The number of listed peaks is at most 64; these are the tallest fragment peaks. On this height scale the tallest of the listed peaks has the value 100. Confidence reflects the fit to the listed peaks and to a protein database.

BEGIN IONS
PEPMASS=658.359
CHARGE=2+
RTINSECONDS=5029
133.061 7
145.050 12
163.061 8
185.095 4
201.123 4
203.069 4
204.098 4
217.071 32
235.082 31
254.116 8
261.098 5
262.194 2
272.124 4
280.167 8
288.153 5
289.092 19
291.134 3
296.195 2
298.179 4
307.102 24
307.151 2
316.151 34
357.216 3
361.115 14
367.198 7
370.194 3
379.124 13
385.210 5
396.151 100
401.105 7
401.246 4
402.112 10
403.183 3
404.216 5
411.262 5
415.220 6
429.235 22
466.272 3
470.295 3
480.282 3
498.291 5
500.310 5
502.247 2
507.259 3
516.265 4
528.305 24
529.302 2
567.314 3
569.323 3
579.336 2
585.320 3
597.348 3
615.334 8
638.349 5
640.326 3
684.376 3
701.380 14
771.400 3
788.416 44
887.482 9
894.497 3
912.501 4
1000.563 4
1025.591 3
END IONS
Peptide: SDIIVSPSILSAN, 99%
Chemical formula: C57H98N14O21
Calculated mass: 1314.7031 Da
Explained intensity: 40%
Cleavages seen: 9 of 12
Order taken from the database: S1-D2, P7-I9
Interpreted peaks:
mz,ion
133.061,y1
203.069,b2
204.098,y2
254.116,int. SPS-H2O
272.124,int. SPS
280.167,int. PSI-H2O
288.153,a3
291.134,y3
298.179,int. PSI
316.151,b3
385.210,int. SPSI
404.216,y4
411.262,int. PSIL
429.235,b4
498.291,int. PSILS
500.310,a5
528.305,b5
615.334,b6
701.380,y7
771.400,y8-NH3
788.416,y8
887.482,y9
894.497,b9-H2O
912.501,b9
1000.563,y10
1025.591,b10

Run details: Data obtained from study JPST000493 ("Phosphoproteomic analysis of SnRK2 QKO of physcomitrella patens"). Recorded for this sample: organism: Physcomitrella patens. Digested with trypsin. Tandem mass spectra were obtained on TripleTOF 5600.